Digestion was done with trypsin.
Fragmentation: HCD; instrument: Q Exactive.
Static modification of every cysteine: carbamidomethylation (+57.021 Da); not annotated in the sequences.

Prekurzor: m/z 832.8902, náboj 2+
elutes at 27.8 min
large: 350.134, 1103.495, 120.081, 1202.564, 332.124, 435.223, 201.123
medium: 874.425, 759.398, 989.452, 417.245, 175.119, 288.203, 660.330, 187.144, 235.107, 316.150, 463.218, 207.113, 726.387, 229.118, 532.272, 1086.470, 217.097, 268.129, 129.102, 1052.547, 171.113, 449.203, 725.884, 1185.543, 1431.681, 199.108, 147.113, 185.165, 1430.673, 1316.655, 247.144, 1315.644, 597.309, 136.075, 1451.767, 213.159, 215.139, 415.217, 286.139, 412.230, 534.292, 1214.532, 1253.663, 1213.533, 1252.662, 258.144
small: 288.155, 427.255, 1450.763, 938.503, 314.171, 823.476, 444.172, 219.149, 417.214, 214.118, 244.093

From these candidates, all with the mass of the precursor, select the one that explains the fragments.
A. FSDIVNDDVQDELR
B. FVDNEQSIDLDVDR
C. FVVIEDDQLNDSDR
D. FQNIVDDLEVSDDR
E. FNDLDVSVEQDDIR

The answer is A, FSDIVNDDVQDELR. The matched b and y ions number 15 for A, 2 for B, 2 for C, 1 for D and 3 for E.

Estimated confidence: very high
Fragment matches:
* 350.134 = b3
* 1103.495 = y9
* 120.081 = immonium F
* 1202.564 = y10
* 332.124 = b3-H2O
* 435.223 = a4
* 201.123 = internal-DI-CO
* 874.425 = y7
* 759.398 = y6
* 989.452 = y8
* 417.245 = y3
* 175.119 = y1
* 288.203 = y2
* 660.330 = y5
* 235.107 = b2
* 316.150 = internal-SDI
* 463.218 = b4
* 207.113 = a2
* 229.118 = internal-DI
* 532.272 = y4
* 1086.470 = y9-NH3
* 217.097 = b2-H2O
* 1185.543 = y10-NH3
* 1431.681 = y12 isotope
* 185.165 = internal-IV-CO
* 1430.673 = y12
* 1316.655 = y11 isotope
* 1315.644 = y11
* 213.159 = internal-IV
* 415.217 = internal-SDIV
* 444.172 = internal-VNDD
* 214.118 = internal-VN
* 244.093 = internal-QD